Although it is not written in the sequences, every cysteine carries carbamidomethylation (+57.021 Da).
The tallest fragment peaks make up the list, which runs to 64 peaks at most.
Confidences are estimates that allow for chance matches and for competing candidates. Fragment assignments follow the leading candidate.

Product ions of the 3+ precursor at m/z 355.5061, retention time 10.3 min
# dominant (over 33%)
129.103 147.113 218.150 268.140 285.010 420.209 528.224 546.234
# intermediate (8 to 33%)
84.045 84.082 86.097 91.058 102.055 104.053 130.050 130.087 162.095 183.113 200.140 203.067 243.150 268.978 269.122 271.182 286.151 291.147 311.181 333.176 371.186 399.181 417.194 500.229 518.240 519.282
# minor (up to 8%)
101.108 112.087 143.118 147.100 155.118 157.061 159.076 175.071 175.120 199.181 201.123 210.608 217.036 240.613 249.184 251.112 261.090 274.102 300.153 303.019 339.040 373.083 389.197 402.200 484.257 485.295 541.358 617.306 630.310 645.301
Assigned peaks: [(84.045, "immonium E-H2O"), (84.082, "immonium K-NH3"), (101.108, "immonium K"), (102.055, "a1"), (104.053, "immonium M"), (112.087, "immonium R-NH3"), (129.103, "y1-H2O"), (130.087, "y1-NH3"), (147.113, "y1"), (175.071, "internal-SD-CO"), (200.140, "y2-H2O"), (201.123, "y2-NH3"), (203.067, "internal-SD"), (210.608, "y4 2+"), (218.150, "y2"), (261.090, "internal-ME"), (268.140, "b2-H2O"), (269.122, "b2-NH3"), (274.102, "internal-SDA"), (286.151, "b2"), (333.176, "y3"), (389.197, "a3"), (399.181, "b3-H2O"), (402.200, "y4-H2O"), (417.194, "b3"), (420.209, "y4"), (518.240, "a4"), (519.282, "y5"), (528.224, "b4-H2O"), (546.234, "b4"), (617.306, "a5"), (630.310, "y6-H2O"), (645.301, "b5")]
Sequence: ERMEVSDAK
P(correct): 0.99
Mods: none
Theoretical neutral mass: 1063.4968 Da
Share of listed intensity explained: 66%
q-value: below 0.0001
Protein's organism: Frankia alni
Neutral mass: 1063.496 Da
Order taken from the database: E1-R2

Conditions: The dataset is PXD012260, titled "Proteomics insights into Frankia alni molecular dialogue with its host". Species of origin: Frankia alni ACN14a. Sample conditions: strain: ACN14a. The digestion used trypsin. Analysis was carried out on Q Exactive.